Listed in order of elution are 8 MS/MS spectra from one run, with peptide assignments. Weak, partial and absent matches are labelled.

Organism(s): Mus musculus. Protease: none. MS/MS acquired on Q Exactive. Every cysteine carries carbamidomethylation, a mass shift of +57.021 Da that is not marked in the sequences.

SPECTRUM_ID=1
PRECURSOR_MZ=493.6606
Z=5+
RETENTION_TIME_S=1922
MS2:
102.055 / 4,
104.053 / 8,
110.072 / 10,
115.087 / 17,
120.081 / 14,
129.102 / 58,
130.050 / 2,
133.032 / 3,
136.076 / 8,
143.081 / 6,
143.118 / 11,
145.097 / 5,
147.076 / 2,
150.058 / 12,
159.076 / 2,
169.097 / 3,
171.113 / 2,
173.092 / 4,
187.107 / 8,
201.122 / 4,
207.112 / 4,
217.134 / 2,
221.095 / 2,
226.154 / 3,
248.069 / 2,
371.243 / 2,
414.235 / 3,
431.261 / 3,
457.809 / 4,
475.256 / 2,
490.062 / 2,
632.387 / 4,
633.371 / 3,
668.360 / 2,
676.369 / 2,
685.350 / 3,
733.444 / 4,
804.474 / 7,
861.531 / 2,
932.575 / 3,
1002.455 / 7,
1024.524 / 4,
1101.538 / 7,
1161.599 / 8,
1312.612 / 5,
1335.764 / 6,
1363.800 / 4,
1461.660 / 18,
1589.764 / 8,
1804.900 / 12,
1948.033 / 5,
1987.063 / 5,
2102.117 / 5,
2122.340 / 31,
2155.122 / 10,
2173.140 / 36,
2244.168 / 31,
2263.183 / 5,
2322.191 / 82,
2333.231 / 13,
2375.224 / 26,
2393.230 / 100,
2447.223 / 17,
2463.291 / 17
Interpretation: AATRLFSKKSCIVHRMNKDAM 0.90
Fragment ions: 104.053 Imm-M | 110.072 Imm-H | 115.087 a2 | 120.081 Imm-F | 143.081 b2 | 145.097 int AT-28 | 150.058 y1 | 173.092 int AT | 221.095 y2 | 248.069 int SC | 431.261 int SKKS | 490.062 precursor-18^5+ | 1002.455 y8 | 1024.524 y17-17^2+ | 1101.538 y9 | 1161.599 y19^2+ | 1461.660 y12 | 1589.764 y13 | 1804.900 y15 | 2244.168 b19 | 2322.191 y19 | 2375.224 y20-18 | 2393.230 y20

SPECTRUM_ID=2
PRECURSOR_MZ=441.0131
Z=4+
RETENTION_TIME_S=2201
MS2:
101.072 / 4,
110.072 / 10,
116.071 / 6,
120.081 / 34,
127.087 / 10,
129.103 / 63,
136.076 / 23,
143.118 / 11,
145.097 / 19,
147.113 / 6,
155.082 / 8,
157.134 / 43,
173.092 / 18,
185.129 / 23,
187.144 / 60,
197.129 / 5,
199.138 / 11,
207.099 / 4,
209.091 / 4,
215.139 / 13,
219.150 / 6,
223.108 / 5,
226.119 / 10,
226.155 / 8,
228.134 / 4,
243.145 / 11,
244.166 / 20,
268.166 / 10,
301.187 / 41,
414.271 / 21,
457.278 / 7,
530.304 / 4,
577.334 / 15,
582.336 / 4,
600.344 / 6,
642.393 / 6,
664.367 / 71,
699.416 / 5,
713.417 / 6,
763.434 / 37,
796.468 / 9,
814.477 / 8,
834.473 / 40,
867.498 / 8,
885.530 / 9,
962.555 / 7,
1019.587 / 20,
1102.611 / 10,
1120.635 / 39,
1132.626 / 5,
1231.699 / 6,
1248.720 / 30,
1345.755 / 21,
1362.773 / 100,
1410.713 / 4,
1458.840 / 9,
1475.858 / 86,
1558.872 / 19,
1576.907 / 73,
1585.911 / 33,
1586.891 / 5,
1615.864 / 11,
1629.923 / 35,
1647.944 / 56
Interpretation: LATLNKTGKAVSYLGPK 0.99
Fragment ions: 127.087 int GP-28 | 129.103 y1-18 | 136.076 Imm-Y | 145.097 int AT-28 | 147.113 y1 | 155.082 int GP | 157.134 a2 | 173.092 int AT | 185.129 b2 | 187.144 int TL-28 | 197.129 int TL-18 | 215.139 int TL | 226.155 y2-18 | 228.134 int LN | 243.145 int NK | 244.166 y2 | 268.166 b3-18 | 301.187 y3 | 414.271 y4 | 457.278 int TLNK | 577.334 y5 | 664.367 y6 | 763.434 y7 | 834.473 y8 | 1019.587 y10 | 1120.635 y11 | 1231.699 y12-17 | 1248.720 y12 | 1345.755 y13-17 | 1362.773 y13 | 1458.840 y14-17 | 1475.858 y14 | 1576.907 y15 | 1629.923 y16-18 | 1647.944 y16

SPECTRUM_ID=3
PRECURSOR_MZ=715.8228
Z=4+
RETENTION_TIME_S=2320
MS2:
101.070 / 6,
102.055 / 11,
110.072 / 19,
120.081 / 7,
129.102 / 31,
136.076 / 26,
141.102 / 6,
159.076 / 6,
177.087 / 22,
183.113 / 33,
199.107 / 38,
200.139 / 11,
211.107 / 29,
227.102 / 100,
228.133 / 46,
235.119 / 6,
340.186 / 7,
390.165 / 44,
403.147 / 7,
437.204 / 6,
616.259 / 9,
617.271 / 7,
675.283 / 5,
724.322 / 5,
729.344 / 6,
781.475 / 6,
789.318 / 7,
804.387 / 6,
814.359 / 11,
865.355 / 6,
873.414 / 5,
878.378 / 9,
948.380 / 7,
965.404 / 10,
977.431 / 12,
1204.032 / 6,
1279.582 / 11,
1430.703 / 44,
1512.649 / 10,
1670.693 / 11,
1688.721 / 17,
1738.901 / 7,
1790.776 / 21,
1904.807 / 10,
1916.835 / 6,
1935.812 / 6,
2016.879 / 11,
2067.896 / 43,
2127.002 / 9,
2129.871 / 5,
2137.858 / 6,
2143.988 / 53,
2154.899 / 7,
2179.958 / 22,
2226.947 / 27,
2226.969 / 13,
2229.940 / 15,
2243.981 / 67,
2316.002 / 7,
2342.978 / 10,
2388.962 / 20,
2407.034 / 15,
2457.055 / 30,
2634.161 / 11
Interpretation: LNPEYPELSEPTHNHHPHNYYNSA 0.90
Fragment ions: 102.055 Imm-E | 110.072 Imm-H | 136.076 Imm-Y | 159.076 y2-18 | 177.087 y2 | 200.139 a2 | 211.107 b2-17 | 228.133 b2 | 340.186 int PEL | 390.165 int PEY | 437.204 b4-17 | 616.259 int PEYPE | 675.283 int PHNYY | 724.322 int PTHNHH | 729.344 int PEYPEL | 878.378 y22^3+ | 948.380 y8-17 | 965.404 y8 | 1204.032 b20^2+ | 1670.693 y14-18 | 1688.721 y14 | 1904.807 y16 | 2129.871 y18-17 | 2226.947 y19-17 | 2226.969 b19-17 | 2243.981 b19 | 2407.034 y20

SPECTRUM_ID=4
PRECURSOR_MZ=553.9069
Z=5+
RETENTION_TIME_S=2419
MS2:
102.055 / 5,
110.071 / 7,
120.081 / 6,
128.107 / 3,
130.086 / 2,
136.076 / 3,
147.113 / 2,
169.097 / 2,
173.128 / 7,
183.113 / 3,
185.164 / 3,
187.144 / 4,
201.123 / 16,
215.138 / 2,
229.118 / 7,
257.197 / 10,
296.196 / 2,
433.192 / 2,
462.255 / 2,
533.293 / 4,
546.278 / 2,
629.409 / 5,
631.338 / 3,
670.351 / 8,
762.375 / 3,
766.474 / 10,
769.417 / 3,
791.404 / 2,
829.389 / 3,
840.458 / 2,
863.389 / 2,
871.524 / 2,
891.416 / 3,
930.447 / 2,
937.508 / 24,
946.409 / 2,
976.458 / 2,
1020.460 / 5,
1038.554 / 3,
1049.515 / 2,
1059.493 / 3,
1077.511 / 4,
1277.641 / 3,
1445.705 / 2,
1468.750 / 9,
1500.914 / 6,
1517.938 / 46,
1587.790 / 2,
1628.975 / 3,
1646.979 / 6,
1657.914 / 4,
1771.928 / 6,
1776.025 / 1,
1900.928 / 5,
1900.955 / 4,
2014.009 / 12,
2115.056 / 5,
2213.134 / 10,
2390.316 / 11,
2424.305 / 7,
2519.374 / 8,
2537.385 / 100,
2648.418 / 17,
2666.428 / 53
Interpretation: VEFTREVEEEPGLRSLKHNKRVL 0.90
Fragment ions: 102.055 Imm-E | 110.071 Imm-H | 120.081 Imm-F | 201.123 a2 | 229.118 b2 | 629.409 y5 | 762.375 b6 | 766.474 y6 | 1500.914 y13-17 | 1517.938 y13 | 1628.975 y14-18 | 1646.979 y14 | 1776.025 y15 | 2390.316 y20 | 2519.374 y21-18 | 2537.385 y21 | 2648.418 y22-18 | 2666.428 y22

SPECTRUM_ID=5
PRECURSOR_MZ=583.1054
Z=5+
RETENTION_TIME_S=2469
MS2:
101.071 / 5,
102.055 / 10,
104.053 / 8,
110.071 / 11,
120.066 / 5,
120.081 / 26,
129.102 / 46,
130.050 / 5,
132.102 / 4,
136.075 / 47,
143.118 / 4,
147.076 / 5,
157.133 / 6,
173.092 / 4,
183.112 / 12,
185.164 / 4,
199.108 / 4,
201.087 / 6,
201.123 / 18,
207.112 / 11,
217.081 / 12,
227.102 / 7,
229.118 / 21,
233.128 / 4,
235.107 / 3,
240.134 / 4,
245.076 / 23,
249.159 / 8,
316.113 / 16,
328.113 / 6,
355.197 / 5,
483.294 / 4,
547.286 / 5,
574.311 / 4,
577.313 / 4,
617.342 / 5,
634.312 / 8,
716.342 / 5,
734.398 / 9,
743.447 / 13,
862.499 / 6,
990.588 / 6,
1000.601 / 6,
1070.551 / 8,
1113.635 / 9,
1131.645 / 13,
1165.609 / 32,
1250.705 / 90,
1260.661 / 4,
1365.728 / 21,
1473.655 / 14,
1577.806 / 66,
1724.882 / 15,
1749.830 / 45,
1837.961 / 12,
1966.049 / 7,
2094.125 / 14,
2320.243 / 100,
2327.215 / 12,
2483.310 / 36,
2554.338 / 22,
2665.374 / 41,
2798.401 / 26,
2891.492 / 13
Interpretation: LDEAYPEKKLFPDDPYKKARQKMT 0.99
Fragment ions: 101.071 Imm-Q | 102.055 y1-18 | 104.053 Imm-M | 120.066 y1 | 120.081 Imm-F | 136.075 Imm-Y | 173.092 int EA-28 | 199.108 int PE-28 | 201.087 int EA | 201.123 a2 | 207.112 int AY-28 | 217.081 int DE-28 | 227.102 int PE | 229.118 b2 | 235.107 int AY | 245.076 int DE | 316.113 int DEA | 328.113 int PDD | 355.197 int PEK | 483.294 int PEKK | 617.342 y10-17^2+ | 734.398 y6 | 743.447 int PEKKLF | 862.499 y7 | 990.588 y8 | 1250.705 y10 | 1365.728 y11 | 1577.806 y13 | 1724.882 y14 | 1837.961 y15 | 1966.049 y16 | 2094.125 y17 | 2320.243 y19 | 2483.310 y20 | 2554.338 y21 | 2665.374 y22-18 | 2798.401 y23

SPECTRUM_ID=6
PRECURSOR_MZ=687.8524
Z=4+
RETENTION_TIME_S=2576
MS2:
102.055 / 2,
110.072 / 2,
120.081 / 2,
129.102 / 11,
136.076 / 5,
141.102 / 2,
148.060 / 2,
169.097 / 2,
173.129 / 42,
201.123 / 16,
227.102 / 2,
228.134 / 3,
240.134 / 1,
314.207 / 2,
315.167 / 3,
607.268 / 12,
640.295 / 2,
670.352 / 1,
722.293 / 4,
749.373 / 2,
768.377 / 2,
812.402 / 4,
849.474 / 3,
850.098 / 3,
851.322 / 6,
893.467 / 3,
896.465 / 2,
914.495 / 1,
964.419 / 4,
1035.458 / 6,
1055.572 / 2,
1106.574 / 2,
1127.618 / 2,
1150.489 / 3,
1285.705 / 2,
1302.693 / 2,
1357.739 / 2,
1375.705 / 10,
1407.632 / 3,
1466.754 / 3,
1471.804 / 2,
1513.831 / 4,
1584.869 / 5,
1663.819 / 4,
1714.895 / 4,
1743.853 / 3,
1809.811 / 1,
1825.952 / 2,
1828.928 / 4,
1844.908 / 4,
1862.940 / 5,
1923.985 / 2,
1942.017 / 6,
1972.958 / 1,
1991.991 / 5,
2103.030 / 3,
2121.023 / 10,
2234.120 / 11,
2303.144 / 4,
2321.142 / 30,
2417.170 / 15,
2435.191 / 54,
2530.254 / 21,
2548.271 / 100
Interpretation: SLLNSLEEAKKKKEDALEDTRDSE 0.99
Fragment ions: 102.055 Imm-E | 148.060 y1 | 173.129 a2 | 201.123 b2 | 228.134 int LN | 314.207 b3 | 315.167 int LNS | 607.268 y5 | 722.293 y6 | 812.402 y21^3+ | 850.098 y22^3+ | 896.465 y15^2+ | 964.419 y8 | 1035.458 y9 | 1150.489 y10 | 1407.632 y12 | 1663.819 y14 | 1844.908 y16-18 | 1862.940 y16 | 1991.991 y17 | 2103.030 y18-18 | 2121.023 y18 | 2234.120 y19 | 2303.144 y20-18 | 2321.142 y20 | 2417.170 y21-18 | 2435.191 y21 | 2530.254 y22-18 | 2548.271 y22

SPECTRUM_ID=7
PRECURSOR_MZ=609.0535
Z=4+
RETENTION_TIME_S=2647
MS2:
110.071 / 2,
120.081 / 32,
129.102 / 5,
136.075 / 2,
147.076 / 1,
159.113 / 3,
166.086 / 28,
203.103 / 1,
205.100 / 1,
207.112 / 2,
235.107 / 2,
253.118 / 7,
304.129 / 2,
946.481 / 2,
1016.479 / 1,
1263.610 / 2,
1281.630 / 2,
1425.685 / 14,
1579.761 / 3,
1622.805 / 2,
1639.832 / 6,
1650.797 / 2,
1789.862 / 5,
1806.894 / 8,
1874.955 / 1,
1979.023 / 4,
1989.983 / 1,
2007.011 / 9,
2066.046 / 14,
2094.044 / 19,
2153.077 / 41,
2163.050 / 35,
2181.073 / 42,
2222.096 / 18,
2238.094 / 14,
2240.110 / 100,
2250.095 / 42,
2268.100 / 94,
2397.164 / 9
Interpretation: SGPRAFSSRSFTSGPGARISSSSF 0.90
Fragment ions: 120.081 Imm-F | 166.086 y1 | 235.107 y2-18 | 253.118 y2 | 946.481 b9 | 1016.479 b10-17 | 1263.610 b12-18 | 1281.630 b12 | 1425.685 b14 | 1579.761 b16 | 1622.805 a17 | 1650.797 b17 | 1789.862 b18-17 | 1806.894 b18 | 1979.023 a20 | 1989.983 b20-17 | 2007.011 b20 | 2066.046 a21 | 2094.044 b21 | 2153.077 a22 | 2163.050 b22-18 | 2181.073 b22 | 2240.110 a23 | 2250.095 b23-18 | 2268.100 b23

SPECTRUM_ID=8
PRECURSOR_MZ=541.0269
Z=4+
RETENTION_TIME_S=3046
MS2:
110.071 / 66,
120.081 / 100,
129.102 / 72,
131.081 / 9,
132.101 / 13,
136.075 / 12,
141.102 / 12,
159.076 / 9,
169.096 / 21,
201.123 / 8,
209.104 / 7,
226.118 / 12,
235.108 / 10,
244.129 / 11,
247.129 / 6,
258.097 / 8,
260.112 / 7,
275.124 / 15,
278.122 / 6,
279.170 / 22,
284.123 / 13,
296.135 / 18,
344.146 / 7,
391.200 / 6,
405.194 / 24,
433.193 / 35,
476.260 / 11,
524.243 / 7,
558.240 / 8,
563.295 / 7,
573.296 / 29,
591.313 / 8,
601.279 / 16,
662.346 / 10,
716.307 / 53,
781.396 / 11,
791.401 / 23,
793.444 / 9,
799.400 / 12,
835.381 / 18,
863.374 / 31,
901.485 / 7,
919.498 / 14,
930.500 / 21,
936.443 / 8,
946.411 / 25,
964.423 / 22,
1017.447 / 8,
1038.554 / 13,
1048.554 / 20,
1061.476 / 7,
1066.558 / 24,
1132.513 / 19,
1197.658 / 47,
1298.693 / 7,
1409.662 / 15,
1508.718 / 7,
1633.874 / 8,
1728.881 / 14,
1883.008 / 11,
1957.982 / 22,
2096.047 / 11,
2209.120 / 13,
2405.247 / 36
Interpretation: ASHHPADFTPAVHASLDKFL 0.50 or ASHHPADFTPAVHASLDKFI 0.50
Fragment ions (best match): 110.071 Imm-H | 120.081 Imm-F | 131.081 a2 | 132.101 y1 | 141.102 int PA-28 | 159.076 b2 | 169.096 int PA | 201.123 int SL | 209.104 int HA | 244.129 int DK | 247.129 int HH-28 | 275.124 int HH | 278.122 b3-18 | 279.170 y2 | 284.123 int PAD | 296.135 b3 | 405.194 a4 | 433.193 b4 | 476.260 int PAVHA | 563.295 int PAVHAS | 601.279 b6 | 716.307 b7 | 793.444 y7 | 835.381 a8 | 863.374 b8 | 930.500 y8 | 946.411 b9-18 | 964.423 b9 | 1061.476 b10 | 1132.513 b11 | 1197.658 y11 | 1298.693 y12 | 1728.881 y16